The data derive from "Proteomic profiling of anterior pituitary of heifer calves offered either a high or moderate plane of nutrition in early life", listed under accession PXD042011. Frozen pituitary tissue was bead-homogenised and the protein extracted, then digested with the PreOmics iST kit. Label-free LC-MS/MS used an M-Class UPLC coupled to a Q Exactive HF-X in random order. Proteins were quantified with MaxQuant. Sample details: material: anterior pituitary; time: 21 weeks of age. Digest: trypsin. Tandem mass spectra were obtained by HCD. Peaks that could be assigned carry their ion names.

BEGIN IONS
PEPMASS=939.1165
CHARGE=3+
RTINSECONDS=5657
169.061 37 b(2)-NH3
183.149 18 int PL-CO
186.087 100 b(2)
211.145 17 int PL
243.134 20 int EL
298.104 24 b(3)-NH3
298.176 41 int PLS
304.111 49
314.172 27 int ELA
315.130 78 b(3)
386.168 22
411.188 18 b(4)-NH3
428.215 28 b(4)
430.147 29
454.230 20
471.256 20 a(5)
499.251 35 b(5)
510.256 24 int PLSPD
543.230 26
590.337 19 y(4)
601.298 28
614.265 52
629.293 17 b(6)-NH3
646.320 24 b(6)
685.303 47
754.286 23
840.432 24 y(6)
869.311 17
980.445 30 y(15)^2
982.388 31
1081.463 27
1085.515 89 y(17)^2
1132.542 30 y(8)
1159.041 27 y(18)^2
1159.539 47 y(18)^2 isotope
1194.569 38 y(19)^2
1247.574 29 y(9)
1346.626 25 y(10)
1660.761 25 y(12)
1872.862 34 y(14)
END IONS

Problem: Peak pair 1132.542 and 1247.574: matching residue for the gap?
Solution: Delta = 115.032; match: aspartate (D) (residue mass 115.027).

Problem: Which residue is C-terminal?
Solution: Lysine, symbol K.

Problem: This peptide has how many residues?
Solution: 23 residues long.

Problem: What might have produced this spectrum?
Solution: GQELAFPLSPDWQVDYESYTWRK (very high, 99%)

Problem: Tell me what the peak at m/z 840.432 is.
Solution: m/z 840.432 corresponds to y(6), i.e. the last 6 residues (SYTWRK), charge 1+.

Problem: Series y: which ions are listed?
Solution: y4, y6, y8, y9, y10, y12, y14, y15, y17, y18 and y19.

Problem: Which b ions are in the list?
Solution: b2, b3, b4, b5 and b6.

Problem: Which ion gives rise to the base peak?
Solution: The ion at m/z 186.087 is b(2), corresponding to the first 2 residues (GQ), charge 1+.